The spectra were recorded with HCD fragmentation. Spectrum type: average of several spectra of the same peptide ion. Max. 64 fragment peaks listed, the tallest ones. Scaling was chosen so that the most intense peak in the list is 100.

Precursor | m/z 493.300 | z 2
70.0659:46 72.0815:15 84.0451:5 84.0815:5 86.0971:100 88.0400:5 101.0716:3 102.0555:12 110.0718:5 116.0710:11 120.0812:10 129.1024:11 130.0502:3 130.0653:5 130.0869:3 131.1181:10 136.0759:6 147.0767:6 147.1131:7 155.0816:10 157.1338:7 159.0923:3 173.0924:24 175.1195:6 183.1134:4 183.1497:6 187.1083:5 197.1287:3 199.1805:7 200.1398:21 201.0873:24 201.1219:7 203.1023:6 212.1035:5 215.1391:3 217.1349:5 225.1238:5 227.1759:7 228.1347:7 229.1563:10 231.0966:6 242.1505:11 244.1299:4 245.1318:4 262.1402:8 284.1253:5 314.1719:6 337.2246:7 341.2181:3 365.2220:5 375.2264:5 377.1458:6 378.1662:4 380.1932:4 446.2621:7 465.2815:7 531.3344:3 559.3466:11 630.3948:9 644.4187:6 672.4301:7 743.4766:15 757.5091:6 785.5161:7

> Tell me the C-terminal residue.
Lysine, symbol K.

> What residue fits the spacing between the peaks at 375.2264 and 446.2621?
gap=71.0357; residue=alanine (A); residue mass=71.0371

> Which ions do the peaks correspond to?
147.1131 y1; 262.1402 y2; 375.2264 y3; 446.2621 y4; 559.3466 y5; 672.4301 y6; 785.5161 y7; 201.0873 b2; 314.1719 b3; 129.1024 y1-H2O; 130.0869 y1-NH3; 244.1299 y2-H2O; 173.0924 a2; 84.0451 Imm-E-H2O; 84.0815 Imm-K-NH3; 86.0971 Imm-L/I; 88.0400 Imm-D; 102.0555 Imm-E

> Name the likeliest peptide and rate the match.
1. AELLLAIDK | 0.99

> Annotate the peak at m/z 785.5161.
m/z 785.5161 is assigned as y7, that is, the last 7 residues (LLLAIDK), charge 1+.